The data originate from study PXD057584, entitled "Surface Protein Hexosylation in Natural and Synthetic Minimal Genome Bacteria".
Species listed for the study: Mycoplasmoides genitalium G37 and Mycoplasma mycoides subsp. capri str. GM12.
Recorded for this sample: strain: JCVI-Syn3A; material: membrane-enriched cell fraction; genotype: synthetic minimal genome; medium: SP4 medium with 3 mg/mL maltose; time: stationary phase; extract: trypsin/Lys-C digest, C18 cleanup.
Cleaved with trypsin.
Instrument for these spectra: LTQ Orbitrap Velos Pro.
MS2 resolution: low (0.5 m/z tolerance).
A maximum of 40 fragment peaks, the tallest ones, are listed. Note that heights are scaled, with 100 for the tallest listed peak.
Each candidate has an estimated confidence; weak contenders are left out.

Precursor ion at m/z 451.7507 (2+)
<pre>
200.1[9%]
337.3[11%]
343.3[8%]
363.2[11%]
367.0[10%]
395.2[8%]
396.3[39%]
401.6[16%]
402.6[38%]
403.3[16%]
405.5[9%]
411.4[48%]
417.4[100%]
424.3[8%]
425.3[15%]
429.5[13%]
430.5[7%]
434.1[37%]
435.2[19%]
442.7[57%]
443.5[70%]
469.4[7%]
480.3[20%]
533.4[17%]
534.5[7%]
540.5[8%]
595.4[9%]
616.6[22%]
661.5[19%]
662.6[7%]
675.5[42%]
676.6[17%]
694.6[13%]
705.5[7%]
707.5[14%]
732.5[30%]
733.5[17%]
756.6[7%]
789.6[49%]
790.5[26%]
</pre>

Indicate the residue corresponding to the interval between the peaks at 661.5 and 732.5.
The gap is 71.0, which matches alanine (A), residue mass 71.0.

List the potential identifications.
1. IGAQVASEK 99%

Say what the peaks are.
* 363.2 = y3
* 367.0 = y7++
* 395.2 = y8++
* 434.1 = y4
* 442.7 = p-H2O++
* 469.4 = b5
* 533.4 = y5
* 534.5 = y5 isotope
* 540.5 = b6
* 661.5 = y6
* 662.6 = y6 isotope
* 732.5 = y7
* 733.5 = y7 isotope
* 756.6 = b8
* 789.6 = y8
* 790.5 = y8 isotope

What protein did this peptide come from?
NADH oxidase (TS59_0297, A0AAE2EHJ7, Mycoplasma mycoides), residues 389 to 397.